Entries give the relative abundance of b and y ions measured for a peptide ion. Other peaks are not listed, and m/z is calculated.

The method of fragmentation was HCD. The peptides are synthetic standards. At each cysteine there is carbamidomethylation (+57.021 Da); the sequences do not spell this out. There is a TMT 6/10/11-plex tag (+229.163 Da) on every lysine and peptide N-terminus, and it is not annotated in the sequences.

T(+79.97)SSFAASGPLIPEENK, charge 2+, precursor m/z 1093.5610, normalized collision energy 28
376.2757 7 y1
411.1842 12 b1
490.3187 9 y2
498.2162 2 b2
585.2483 3 b3
619.3613 7 y3
732.3167 4 b4
803.3538 11 b5
845.4566 100 y5
874.3909 12 b6
958.5406 8 y6
961.4230 4 b7
1018.4444 5 b8
1168.6775 12 y8
1225.6990 16 y9
1228.5812 7 b10
1312.7310 13 y10
1341.6653 26 b11
1383.7681 8 y11
1454.8052 6 y12
1601.8737 2 y13
1688.9056 1 y14
1775.9377 4 y15

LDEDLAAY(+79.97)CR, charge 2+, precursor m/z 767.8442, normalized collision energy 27
175.1190 23 y1
343.2543 32 b1
458.2812 74 b2
578.1793 14 y3
587.3238 21 b3
649.2164 17 y4
702.3508 99 b4
720.2535 25 y5
815.4348 24 b5
833.3375 100 y6
886.4719 33 b6
948.3645 16 y7
957.5090 22 b7
1077.4071 34 y8
1192.4341 25 y9
1200.5387 9 b8
1360.5693 8 b9

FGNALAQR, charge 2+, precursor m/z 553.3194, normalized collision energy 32
175.1190 74 y1
303.1775 6 y2
374.2146 8 y3
377.2386 21 b1
434.2601 8 b2
487.2987 7 y4
548.3030 32 b3
558.3358 12 y5
619.3401 95 b4
672.3787 10 y6
729.4002 59 y7
732.4242 100 b5
803.4613 81 b6
931.5199 45 b7

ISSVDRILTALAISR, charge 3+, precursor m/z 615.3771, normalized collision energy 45
175.1190 100 y1
262.1510 20 y2
343.2543 36 b1
375.2350 10 y3
430.2863 24 b2
444.2610 26 b6^2
446.2722 24 y4
500.8031 5 b7^2
517.3184 56 b3
557.3588 38 y10^2
559.3562 20 y5
607.8690 30 b9^2
614.8723 2 y11^2
616.3867 35 b4
630.3933 36 y6
643.3875 58 b10^2
664.4064 2 y12^2
699.9295 37 b11^2
707.9225 3 y13^2
731.4410 96 y7
735.4481 15 b12^2
751.4385 10 y14^2
835.5061 7 b14^2
844.5251 71 y8
887.5148 1 b6
957.6091 32 y9
1113.6830 2 b8
1214.7306 6 b9
1285.7677 10 b10
1398.8518 5 b11
1469.8889 2 b12

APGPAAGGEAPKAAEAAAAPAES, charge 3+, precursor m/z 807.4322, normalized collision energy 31
106.0499 1 y1
235.0925 6 y2
301.2073 13 b1
306.1296 3 y3
403.1823 75 y4
455.2816 4 b3
474.2195 15 y5
545.2566 2 y6
623.3714 6 b5
694.4086 8 b6
731.9246 7 b12^2
751.4300 4 b7
767.4431 10 b13^2
802.9617 8 b14^2
806.9226 67 y15^2
867.4830 14 b15^2
903.0015 20 b16^2
937.4941 6 b9
938.5201 31 b17^2
974.0386 72 b18^2
1008.5312 4 b10
1009.5572 100 b19^2

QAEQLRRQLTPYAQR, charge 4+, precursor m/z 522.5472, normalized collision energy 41
175.1190 100 y1
303.1775 13 y2
317.6690 39 y5^2
358.2288 50 b1
368.1928 2 y6^2
371.2226 21 b7^3
374.2146 58 y3
413.9088 13 b8^3
429.2659 52 b2
451.6035 6 b9^3
467.9406 2 y11^3
478.2798 8 b6^2
485.2861 19 b10^3
510.6268 16 y12^3
517.6370 4 b11^3
537.2780 45 y4
556.3303 18 b7^2
558.3085 33 b3
566.8147 3 y9^2
571.9915 18 b12^3
577.3201 5 y14^3
595.6705 9 b13^3
620.3596 5 b8^2
634.3307 89 y5
638.3567 9 b14^3
686.3671 8 b4
701.4073 2 y11^2
735.3784 7 y6
765.4366 2 y12^2
799.4511 3 b5
848.4625 5 y7
857.4835 11 b12^2
865.4764 3 y14^2
976.5211 2 y8

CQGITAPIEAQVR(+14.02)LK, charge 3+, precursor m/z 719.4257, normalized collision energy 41
376.2757 96 y1
390.2009 65 b1
479.3240 45 y6^2
489.3598 83 y2
518.2595 42 b2
575.2809 100 b3
648.9137 40 y9^2
684.4323 19 y10^2
688.3650 47 b4
734.9561 21 y11^2
789.4127 59 b5
860.4498 95 b6
957.6407 16 y6
1086.6832 12 y7
1296.8201 64 y9
1367.8572 20 y10
1468.9049 20 y11

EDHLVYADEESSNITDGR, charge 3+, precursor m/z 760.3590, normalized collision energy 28
175.1190 1 y1
232.1404 25 y2
306.1530 42 b3^2
347.1674 6 y3
362.6950 100 b4^2
412.2292 98 b5^2
448.2150 20 y4
474.2397 6 b2
493.7609 50 b6^2
529.2794 20 b7^2
561.2991 8 y5
586.7929 46 b8^2
611.2986 45 b3
651.3142 31 b9^2
675.3420 12 y6
715.8355 26 b10^2
724.3827 23 b4
728.8130 3 y13^2
759.3515 8 b11^2
762.3741 19 y7
802.8675 2 b12^2
823.4511 28 b5
849.4061 38 y8
859.8890 6 b13^2
916.4310 4 b14^2
978.4487 23 y9
986.5145 5 b6
1024.4684 2 b16^2
1057.5516 3 b7
1107.4912 15 y10
1172.5785 2 b8
1222.5182 27 y11
1293.5553 21 y12
1456.6187 20 y13
1555.6870 3 y14

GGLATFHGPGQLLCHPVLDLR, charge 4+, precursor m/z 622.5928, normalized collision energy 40
175.1190 32 y1
288.2030 100 y2
344.2131 3 b2
356.7213 4 y6^2
403.2299 3 y3
485.7690 11 b8^2
516.3140 11 y4
528.3343 28 b4
534.2954 2 b9^2
562.8062 10 b10^2
571.3069 14 y15^3
615.3824 13 y5
626.8354 38 b11^2
629.3820 48 b5
683.3774 26 b12^2
712.4352 65 y6
739.9195 8 b13^2
776.4504 36 b6
787.9272 3 y14^2
819.9348 5 b14^2
849.4941 14 y7
913.5093 13 b7
970.5308 8 b8
1009.5248 13 y8
1122.6088 9 y9
1235.6929 5 y10

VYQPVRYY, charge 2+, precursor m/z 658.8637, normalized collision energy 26
329.2386 43 b1
486.7950 71 b6^2
492.3019 29 b2
568.3267 100 b7^2
620.3605 57 b3
697.3668 29 y5
816.4817 29 b5
825.4254 29 y6
988.4887 86 y7

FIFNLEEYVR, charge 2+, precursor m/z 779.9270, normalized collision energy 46
175.1190 92 y1
274.1874 11 y2
377.2386 100 b1
437.2507 27 y3
490.3227 65 b2
566.2933 24 y4
637.3911 44 b3
695.3359 6 y5
751.4340 74 b4
808.4199 6 y6
864.5181 17 b5
922.4629 5 y7
993.5607 14 b6
1069.5312 7 y8
1122.6033 5 b7
1182.6154 4 y9